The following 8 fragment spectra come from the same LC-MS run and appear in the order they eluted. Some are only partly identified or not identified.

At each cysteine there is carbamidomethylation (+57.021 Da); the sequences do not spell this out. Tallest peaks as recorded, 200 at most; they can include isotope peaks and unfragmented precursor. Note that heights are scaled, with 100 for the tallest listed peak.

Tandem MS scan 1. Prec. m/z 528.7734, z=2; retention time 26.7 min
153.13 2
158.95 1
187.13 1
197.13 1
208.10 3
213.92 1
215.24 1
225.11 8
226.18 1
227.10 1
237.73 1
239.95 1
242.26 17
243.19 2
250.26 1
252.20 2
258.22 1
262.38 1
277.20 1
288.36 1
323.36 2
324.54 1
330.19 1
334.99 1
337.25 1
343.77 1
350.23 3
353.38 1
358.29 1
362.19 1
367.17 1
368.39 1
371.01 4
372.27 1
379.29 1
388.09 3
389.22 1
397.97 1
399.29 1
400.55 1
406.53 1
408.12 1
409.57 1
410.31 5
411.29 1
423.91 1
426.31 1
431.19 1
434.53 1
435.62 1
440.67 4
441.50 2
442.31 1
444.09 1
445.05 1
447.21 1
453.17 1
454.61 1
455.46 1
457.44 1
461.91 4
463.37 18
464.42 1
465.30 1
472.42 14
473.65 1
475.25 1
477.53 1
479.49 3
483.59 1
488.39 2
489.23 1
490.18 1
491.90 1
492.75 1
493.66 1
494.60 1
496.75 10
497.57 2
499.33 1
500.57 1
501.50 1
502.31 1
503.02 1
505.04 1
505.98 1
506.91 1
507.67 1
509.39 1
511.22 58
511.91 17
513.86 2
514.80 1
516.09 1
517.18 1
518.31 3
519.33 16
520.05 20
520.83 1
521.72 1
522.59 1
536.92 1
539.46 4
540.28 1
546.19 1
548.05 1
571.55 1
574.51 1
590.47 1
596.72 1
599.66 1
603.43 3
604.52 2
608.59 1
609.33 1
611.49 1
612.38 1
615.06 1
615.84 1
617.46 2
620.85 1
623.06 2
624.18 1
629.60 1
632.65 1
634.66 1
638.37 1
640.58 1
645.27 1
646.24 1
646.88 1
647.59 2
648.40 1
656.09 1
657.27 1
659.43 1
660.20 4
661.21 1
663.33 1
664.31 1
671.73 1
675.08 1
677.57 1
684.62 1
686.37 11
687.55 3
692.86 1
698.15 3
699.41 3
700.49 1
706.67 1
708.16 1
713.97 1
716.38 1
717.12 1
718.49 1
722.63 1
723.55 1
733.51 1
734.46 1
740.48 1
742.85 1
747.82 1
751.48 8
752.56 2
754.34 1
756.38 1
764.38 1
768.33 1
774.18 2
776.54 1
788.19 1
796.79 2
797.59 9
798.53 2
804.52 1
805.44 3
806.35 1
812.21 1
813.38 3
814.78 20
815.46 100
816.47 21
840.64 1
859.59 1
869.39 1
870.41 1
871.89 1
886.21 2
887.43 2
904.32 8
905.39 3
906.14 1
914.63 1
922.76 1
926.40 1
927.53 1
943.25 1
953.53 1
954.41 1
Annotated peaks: y2 at 252.20, y4 at 410.31, y5 at 539.46, y6 at 686.37, y7 at 815.46, y8++ at 472.42, b2 at 242.26, b4 at 518.31, b7 at 805.44, b8 at 904.32, y8-H2O++ at 463.37, b2-NH3 at 225.11, parent-H2O++ at 520.05, y4 13C at 411.29, y5 13C at 540.28, y6 13C at 687.55, b7 13C at 806.35, y7 13C at 816.47, b8 13C at 905.39
Best candidate: LQEM(+15.99)ESAVK(+6.02)
P(correct): 99%

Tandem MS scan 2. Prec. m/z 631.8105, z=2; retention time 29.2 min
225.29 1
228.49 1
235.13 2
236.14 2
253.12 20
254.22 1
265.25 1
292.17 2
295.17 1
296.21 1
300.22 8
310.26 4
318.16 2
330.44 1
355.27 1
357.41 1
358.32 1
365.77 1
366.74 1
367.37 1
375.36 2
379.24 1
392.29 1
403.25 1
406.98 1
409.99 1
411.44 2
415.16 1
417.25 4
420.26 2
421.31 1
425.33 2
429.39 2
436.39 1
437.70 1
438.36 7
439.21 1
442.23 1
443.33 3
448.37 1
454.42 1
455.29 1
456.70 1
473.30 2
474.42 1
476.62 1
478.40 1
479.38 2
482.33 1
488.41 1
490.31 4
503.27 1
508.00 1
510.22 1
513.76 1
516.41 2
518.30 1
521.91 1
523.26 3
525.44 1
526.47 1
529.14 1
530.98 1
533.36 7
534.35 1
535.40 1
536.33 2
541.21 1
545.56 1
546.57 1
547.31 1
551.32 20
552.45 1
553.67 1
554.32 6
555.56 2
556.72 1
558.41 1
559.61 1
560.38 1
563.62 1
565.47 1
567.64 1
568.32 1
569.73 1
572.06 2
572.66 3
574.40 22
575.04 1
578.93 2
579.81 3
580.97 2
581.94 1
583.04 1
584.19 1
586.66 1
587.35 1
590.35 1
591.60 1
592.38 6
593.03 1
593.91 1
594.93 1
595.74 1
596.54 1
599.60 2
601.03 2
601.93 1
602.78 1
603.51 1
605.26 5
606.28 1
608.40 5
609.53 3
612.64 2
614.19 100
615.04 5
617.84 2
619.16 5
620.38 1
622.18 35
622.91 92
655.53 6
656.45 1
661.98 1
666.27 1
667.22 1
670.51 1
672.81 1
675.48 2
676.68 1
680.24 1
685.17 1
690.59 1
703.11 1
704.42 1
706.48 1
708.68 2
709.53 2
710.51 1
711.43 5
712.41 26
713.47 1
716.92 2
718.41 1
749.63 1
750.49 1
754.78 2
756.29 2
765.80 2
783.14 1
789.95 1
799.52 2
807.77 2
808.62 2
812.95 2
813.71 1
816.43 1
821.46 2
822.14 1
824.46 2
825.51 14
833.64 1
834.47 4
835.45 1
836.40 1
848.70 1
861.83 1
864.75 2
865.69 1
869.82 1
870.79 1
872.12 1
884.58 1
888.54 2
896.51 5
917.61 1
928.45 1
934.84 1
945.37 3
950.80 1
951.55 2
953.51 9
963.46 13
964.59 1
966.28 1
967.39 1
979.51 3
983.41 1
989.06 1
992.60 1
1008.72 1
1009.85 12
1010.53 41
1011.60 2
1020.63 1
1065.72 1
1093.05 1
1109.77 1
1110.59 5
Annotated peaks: y2 at 300.22, y5 at 655.53, y6 at 712.41, y7 at 825.51, y8 at 896.51, y9 at 953.51, y10 at 1010.53, y11++ at 574.40, b2 at 253.12, b3 at 310.26, b5 at 438.36, b6 at 551.32, b7 at 608.40, b9 at 834.47, b10 at 963.46, b11 at 1110.59, b6-H2O at 533.36, b10-H2O at 945.37, a6 at 523.26, parent-H2O++ at 622.91, b5 13C at 439.21, b6-H2O 13C at 534.35, b6 13C at 552.45, y5 13C at 656.45, y6 13C at 713.47, b9 13C at 835.45, b10 13C at 964.59, y10 13C at 1011.60
Best candidate: DHGGALGPEEFK(+6.02)
P(correct): 99%

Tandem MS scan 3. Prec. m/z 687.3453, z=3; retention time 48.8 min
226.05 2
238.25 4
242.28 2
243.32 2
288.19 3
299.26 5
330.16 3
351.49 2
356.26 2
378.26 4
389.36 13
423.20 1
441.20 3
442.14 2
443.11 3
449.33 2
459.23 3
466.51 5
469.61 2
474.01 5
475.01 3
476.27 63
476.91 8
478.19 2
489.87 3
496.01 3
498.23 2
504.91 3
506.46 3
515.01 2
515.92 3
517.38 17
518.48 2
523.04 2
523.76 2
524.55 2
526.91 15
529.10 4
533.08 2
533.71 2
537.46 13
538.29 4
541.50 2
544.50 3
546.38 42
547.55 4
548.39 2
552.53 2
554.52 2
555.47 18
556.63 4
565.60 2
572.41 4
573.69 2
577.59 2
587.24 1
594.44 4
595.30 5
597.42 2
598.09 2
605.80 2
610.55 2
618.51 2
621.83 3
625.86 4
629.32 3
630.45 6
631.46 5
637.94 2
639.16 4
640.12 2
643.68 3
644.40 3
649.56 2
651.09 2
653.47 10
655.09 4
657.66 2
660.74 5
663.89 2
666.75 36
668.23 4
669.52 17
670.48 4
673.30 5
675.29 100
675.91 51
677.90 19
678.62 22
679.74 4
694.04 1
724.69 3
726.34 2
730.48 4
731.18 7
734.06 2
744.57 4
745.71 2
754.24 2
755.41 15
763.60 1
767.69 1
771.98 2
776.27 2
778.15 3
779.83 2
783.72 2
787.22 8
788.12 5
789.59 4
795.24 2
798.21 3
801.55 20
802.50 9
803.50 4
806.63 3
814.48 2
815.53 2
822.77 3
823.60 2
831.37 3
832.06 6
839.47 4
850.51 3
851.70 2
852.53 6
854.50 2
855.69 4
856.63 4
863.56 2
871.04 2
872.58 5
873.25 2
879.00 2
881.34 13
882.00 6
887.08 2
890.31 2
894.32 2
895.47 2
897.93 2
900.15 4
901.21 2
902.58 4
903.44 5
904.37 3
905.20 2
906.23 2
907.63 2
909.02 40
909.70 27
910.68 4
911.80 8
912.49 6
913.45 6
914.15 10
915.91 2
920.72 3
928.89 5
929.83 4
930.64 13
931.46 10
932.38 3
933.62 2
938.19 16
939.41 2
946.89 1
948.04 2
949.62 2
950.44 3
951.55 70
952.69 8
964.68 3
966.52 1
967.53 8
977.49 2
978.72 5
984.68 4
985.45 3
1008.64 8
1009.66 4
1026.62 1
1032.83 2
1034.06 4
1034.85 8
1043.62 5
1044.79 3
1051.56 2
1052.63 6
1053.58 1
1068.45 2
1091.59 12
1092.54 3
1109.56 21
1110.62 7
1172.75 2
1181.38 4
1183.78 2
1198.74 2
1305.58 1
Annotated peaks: y2 at 238.25, y6 at 755.41, y8 at 951.55, y8++ at 476.27, y9 at 1052.63, y9++ at 526.91, y16++ at 881.34, y17++ at 938.19, b3 at 299.26, b8 at 850.51, b10 at 1008.64, b11 at 1109.56, b11++ at 555.47, b13++ at 653.47, b11-H2O at 1091.59, b11-H2O++ at 546.38, b8 13C at 851.70, y8 13C at 952.69, b10 13C at 1009.66, y9 13C at 1053.58, b11-H2O 13C at 1092.54, b11 13C at 1110.62
Best candidate: NALVSHLDGTTPVCEDIGR(+6.02)
P(correct): 99%

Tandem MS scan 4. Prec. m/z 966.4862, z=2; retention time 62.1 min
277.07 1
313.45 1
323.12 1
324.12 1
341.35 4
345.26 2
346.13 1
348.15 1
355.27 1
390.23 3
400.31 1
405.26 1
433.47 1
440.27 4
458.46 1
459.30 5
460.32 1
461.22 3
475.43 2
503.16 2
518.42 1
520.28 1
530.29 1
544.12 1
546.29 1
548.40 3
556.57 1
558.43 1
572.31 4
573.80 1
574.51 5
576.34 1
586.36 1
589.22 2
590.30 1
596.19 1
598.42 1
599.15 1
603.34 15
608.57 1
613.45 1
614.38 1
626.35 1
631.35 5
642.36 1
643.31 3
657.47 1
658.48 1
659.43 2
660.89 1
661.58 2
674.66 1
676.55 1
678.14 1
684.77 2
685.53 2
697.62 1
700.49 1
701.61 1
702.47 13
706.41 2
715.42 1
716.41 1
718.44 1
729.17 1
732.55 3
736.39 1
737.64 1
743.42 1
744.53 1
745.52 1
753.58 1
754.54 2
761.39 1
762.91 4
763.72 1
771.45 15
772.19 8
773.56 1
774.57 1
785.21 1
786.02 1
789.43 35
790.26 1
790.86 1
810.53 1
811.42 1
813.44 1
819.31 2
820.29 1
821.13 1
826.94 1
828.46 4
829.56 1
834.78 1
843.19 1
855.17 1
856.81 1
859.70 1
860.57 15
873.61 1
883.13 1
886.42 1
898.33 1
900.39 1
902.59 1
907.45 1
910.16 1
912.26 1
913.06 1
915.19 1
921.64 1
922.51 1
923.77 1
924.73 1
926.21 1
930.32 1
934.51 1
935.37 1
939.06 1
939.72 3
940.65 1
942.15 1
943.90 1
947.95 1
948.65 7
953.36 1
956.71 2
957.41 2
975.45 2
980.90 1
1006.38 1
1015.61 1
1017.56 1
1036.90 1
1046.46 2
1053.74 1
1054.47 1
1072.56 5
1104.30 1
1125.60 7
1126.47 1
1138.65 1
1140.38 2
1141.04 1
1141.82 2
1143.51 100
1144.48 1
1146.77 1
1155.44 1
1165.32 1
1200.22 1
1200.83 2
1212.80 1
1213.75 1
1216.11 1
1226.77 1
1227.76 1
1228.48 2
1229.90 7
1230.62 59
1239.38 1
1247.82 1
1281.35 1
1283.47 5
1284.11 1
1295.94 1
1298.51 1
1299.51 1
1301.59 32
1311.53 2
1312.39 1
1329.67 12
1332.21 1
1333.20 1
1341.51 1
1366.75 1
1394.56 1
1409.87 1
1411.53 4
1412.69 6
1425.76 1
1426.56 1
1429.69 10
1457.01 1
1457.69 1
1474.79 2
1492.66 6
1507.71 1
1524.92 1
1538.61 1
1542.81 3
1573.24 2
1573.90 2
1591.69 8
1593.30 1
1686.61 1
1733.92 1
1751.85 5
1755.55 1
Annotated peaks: y2 at 341.35, y3 at 440.27, y4 at 603.34, y5 at 732.55, y7 at 860.57, y8 at 975.45, y10 at 1143.51, y10++ at 572.31, y11 at 1230.62, y12 at 1301.59, y13 at 1429.69, y14 at 1542.81, y14++ at 772.19, y15++ at 828.46, b3 at 390.23, b5 at 631.35, b6 at 702.47, b10 at 1072.56, b13 at 1329.67, b14 at 1492.66, b15 at 1591.69, b16 at 1751.85, y12-H2O at 1283.47, y13-H2O at 1411.53, y13-NH3 at 1412.69, y14-H2O++ at 762.91, b7-H2O at 771.45, b15-H2O at 1573.90, b7 or y6 at 789.43, y10 13C at 1144.48
Best candidate: LYILQASPADAGEYVCR(+6.02)
P(correct): 99%

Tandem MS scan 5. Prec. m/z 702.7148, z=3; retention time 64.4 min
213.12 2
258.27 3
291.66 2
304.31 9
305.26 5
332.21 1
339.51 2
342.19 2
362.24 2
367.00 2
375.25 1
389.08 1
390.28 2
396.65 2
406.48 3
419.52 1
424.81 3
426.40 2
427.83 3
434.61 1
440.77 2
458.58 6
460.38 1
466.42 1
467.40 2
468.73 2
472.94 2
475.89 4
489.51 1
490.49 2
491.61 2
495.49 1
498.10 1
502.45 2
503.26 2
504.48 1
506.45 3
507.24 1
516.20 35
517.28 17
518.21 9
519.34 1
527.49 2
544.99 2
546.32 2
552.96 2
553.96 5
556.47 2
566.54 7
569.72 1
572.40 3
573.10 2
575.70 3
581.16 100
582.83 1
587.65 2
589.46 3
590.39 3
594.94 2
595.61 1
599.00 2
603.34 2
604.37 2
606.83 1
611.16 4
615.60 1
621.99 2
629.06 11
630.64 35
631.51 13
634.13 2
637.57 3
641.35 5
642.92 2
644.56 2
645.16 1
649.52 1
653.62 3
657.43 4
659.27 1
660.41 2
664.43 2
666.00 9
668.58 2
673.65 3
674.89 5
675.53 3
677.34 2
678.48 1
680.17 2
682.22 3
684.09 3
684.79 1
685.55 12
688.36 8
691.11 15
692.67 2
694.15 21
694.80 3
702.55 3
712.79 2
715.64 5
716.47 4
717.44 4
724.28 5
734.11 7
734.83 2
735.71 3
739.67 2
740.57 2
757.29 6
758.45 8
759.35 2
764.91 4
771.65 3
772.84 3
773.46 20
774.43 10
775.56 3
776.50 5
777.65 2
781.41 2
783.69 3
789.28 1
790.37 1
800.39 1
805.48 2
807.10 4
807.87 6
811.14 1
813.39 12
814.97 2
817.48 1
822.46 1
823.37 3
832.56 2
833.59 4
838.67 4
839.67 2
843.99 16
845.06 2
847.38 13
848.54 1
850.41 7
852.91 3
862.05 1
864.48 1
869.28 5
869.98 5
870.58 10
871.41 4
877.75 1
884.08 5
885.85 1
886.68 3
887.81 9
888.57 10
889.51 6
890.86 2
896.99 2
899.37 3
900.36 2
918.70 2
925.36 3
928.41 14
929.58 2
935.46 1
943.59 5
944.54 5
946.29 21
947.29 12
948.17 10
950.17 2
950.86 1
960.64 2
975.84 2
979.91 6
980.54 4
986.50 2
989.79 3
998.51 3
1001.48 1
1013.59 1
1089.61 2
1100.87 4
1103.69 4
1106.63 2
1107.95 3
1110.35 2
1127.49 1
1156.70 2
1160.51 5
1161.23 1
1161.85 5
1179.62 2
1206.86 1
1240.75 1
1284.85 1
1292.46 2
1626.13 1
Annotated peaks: y6 at 694.15, y8 at 950.17, y10 at 1160.51, y10++ at 581.16, y11++ at 630.64, y12++ at 666.00, y15++ at 823.37, b8 at 847.38, b9 at 946.29, y16-H2O++ at 887.81, b9-H2O at 928.41, b8 13C at 848.54, b9-H2O 13C at 929.58
Best candidate: LVTFESVAVPLQQGAEQQR(+6.02)
P(correct): 99%

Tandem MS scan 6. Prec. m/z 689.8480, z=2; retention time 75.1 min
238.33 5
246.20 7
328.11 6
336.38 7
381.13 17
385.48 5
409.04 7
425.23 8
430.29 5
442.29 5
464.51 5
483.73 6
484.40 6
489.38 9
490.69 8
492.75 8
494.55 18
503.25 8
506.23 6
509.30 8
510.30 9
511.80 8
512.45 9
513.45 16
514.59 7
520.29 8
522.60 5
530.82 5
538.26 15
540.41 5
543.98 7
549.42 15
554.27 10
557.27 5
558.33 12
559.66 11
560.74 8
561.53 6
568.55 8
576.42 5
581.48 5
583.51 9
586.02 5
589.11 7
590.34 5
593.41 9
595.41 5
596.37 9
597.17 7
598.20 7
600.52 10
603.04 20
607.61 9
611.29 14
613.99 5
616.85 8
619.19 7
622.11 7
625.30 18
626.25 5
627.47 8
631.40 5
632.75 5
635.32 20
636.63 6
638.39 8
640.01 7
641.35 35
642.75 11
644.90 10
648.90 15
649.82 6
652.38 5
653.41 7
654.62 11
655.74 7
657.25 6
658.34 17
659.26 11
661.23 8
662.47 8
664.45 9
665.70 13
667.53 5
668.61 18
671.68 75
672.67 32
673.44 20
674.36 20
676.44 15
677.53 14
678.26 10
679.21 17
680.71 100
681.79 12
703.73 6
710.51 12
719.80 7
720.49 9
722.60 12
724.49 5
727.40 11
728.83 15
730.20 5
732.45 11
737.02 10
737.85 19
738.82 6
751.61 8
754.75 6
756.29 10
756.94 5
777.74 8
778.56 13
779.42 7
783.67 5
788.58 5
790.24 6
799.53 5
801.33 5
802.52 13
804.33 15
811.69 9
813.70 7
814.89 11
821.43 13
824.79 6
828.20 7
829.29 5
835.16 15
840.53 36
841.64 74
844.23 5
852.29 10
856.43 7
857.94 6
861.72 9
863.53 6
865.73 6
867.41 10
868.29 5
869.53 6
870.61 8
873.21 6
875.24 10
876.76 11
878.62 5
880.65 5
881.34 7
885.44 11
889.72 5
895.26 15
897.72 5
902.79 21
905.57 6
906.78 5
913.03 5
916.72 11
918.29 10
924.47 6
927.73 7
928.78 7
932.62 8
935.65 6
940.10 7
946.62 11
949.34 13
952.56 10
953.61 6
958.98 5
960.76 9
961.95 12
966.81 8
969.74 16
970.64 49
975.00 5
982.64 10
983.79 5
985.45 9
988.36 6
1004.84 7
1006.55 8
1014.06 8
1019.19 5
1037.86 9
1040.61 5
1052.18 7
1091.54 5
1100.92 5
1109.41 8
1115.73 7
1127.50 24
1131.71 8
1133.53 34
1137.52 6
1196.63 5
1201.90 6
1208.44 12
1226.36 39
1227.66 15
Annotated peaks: y5 at 641.35, y7 at 841.64, y8 at 970.64, y9 at 1133.53, y10++ at 603.04, b3 at 246.20, b5 at 538.26, b6 at 625.30, b8 at 885.44, b10 at 1127.50, b11 at 1226.36, b5-H2O at 520.29, b8-H2O at 867.41, a4 at 381.13, a5 at 510.30, parent-H2O++ at 680.71, b6 13C at 626.25, b8-H2O 13C at 868.29
Best candidate: SSAYESLM(+15.99)EIVK(+6.02)
P(correct): 99%

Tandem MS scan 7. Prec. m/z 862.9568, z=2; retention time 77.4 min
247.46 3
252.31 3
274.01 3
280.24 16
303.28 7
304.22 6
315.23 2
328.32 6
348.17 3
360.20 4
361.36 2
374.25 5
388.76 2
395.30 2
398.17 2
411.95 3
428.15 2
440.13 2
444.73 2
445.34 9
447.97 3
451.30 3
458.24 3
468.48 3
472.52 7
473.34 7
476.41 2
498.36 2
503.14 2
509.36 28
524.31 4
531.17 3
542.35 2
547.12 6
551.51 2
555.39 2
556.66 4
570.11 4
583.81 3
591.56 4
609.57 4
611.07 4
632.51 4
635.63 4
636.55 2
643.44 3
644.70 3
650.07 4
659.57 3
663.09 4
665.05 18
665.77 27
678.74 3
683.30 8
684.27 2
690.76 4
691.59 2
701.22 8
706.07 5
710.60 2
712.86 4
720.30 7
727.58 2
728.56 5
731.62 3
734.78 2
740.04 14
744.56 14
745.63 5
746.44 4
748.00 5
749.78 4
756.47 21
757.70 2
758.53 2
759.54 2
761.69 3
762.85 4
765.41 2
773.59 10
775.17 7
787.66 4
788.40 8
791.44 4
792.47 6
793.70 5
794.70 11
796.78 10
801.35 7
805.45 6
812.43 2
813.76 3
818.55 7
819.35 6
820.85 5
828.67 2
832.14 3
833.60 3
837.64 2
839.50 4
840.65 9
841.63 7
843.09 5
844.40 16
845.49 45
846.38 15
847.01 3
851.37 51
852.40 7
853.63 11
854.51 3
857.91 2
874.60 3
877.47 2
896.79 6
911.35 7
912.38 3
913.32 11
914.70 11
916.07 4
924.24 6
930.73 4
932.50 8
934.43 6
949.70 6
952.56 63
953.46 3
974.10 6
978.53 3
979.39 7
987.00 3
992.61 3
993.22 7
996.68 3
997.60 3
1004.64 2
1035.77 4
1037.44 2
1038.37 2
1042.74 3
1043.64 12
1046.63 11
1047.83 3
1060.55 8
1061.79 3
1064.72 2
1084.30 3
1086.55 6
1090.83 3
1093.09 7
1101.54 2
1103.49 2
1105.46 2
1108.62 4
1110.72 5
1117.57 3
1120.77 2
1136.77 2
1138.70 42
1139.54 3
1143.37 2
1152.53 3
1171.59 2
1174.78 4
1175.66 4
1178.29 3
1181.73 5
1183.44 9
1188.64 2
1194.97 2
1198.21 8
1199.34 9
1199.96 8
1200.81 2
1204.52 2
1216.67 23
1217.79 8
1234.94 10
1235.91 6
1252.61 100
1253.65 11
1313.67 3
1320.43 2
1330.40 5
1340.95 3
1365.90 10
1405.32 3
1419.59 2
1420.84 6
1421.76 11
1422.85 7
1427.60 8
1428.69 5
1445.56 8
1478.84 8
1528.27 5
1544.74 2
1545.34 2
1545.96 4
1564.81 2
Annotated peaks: y2 at 280.24, y3 at 395.30, y4 at 509.36, y7 at 794.70, y8 at 851.37, y9 at 952.56, y10 at 1138.70, y11 at 1252.61, y12 at 1365.90, y13 at 1478.84, y13++ at 740.04, b4 at 473.34, b6 at 773.59, b7 at 874.60, b9 at 1060.55, b10 at 1117.57, b11 at 1216.67, b13 at 1445.56, b6-NH3 at 756.47, b8-NH3 at 914.70, b9-NH3 at 1043.64, a4 at 445.34, y8 13C at 852.40, y9 13C at 953.46, y10 13C at 1139.54, b11 13C at 1217.79, y11 13C at 1253.65
Best candidate: FVLINWTGEGVNDVR(+6.02)
P(correct): 99%

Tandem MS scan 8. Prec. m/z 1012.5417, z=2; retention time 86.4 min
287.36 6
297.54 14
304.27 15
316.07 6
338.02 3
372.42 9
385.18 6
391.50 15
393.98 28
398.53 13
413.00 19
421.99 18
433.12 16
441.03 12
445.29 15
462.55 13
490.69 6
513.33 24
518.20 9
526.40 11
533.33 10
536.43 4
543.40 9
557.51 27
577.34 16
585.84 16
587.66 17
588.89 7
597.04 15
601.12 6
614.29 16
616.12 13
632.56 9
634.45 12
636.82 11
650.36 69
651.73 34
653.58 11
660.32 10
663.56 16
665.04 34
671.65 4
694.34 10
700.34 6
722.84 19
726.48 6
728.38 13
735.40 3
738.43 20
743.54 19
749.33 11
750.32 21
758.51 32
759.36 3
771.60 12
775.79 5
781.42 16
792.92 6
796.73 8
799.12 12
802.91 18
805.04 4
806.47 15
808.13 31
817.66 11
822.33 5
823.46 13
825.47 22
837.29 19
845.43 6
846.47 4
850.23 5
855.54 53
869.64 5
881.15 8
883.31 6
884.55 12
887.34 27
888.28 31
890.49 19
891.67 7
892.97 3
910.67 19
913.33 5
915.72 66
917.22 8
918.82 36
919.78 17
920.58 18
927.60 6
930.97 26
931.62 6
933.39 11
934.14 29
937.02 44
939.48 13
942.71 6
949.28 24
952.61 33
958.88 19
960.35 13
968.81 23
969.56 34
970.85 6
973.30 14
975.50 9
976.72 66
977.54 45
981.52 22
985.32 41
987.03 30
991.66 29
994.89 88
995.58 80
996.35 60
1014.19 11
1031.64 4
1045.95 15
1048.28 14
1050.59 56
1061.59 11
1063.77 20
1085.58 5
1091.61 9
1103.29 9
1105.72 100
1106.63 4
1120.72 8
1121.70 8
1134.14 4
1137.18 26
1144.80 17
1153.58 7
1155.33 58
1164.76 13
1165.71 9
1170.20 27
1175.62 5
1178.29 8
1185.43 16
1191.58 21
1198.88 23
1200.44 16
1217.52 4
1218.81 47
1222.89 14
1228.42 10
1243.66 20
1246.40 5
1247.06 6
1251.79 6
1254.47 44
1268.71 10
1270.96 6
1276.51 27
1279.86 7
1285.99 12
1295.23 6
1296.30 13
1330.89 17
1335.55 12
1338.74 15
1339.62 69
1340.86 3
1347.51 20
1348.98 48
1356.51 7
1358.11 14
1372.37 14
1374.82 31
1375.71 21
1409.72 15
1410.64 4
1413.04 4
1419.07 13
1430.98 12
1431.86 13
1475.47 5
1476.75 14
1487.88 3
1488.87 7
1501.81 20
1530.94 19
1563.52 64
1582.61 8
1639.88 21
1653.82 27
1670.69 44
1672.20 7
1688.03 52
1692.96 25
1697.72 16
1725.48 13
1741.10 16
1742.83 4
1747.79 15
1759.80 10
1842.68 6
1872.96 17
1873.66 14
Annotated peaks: y5 at 536.43, y6 at 650.36, y9 at 976.72, y10 at 1105.72, y11 at 1218.81, y16++ at 855.54, b9 at 806.47, b14 at 1374.82, b15 at 1488.87, b17 at 1688.03, a4 at 287.36, y9 13C at 977.54, y10 13C at 1106.63, b14 13C at 1375.71
Best candidate: GTVGFSGAELENLVNQAALK(+6.02)
P(correct): 65%
Alternative assignments: something unlisted (prob. 35%)

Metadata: The sample under study is from Mus musculus. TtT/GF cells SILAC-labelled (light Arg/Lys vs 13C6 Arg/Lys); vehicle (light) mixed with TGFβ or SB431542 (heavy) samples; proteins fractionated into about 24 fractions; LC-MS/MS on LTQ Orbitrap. Conditions of this sample: strain: TtT/GF; material: cultured cells; silac mix: vehicle (light) and TGFβ (heavy); fraction: fraction 4. The protease used was trypsin. Acquired on LTQ Orbitrap. Fragments were measured at unit resolution, so match them within 0.5 m/z.